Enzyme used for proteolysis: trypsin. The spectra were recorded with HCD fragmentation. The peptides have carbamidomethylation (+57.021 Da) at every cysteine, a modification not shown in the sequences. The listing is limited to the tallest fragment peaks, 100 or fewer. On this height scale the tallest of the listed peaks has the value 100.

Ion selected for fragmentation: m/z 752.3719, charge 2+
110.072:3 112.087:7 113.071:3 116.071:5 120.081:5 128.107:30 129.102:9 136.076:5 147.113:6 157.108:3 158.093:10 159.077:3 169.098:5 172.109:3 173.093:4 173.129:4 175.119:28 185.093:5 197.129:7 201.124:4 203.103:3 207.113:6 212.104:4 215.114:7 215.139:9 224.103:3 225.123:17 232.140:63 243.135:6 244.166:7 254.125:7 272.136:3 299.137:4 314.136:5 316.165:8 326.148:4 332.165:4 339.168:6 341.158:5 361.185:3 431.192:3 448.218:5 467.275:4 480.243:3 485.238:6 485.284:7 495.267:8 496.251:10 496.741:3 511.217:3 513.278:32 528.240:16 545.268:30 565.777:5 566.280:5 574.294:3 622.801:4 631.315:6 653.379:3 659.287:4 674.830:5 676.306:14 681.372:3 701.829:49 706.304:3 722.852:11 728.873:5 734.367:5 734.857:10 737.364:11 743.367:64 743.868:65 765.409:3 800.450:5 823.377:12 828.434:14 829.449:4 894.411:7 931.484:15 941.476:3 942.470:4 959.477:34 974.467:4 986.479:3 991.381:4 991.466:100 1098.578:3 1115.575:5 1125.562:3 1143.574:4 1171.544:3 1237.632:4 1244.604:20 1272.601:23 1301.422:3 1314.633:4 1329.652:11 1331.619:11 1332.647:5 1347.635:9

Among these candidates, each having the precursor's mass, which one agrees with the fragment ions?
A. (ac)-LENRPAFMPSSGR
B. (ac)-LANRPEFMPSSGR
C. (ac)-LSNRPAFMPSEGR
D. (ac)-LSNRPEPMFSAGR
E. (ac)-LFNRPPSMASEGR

Answer: C

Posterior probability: 99%
What each peak is: 175.119 -> y1 | 232.140 -> y2 | 361.185 -> y3 | 448.218 -> y4 | 545.268 -> y5 | 676.306 -> y6 | 823.377 -> y7 | 894.411 -> y8 | 991.466 -> y9 | 574.294 -> y10(2+) | 631.315 -> y11(2+) | 674.830 -> y12(2+) | 243.135 -> b2 | 513.278 -> b4 | 681.372 -> b6 | 828.434 -> b7 | 959.477 -> b8 | 480.243 -> b8(2+) | 1143.574 -> b10 | 1272.601 -> b11 | 1329.652 -> b12 | 157.108 -> y1-18 | 158.093 -> y1-17 | 215.114 -> y2-17 | 431.192 -> y4-17 | 528.240 -> y5-17 | 659.287 -> y6-17 | 565.777 -> y10-17(2+) | 1244.604 -> y11-17 | 622.801 -> y11-17(2+) | 1331.619 -> y12-17 | 225.123 -> b2-18 | 339.168 -> b3-18 | 495.267 -> b4-18 | 496.251 -> b4-17 | 941.476 -> b8-18 | 1125.562 -> b10-18 | 128.107 -> a1 | 215.139 -> a2 | 485.284 -> a4 | 931.484 -> a8 | 743.367 -> precursor-18(2+) | 743.868 -> precursor-17(2+) | 169.098 -> internal PA | 185.093 -> internal PS | 314.136 -> internal PSE | 316.165 -> internal PAF | 112.087 -> immonium R-17 | 120.081 -> immonium F | 566.280 -> y10-17(2+) 13C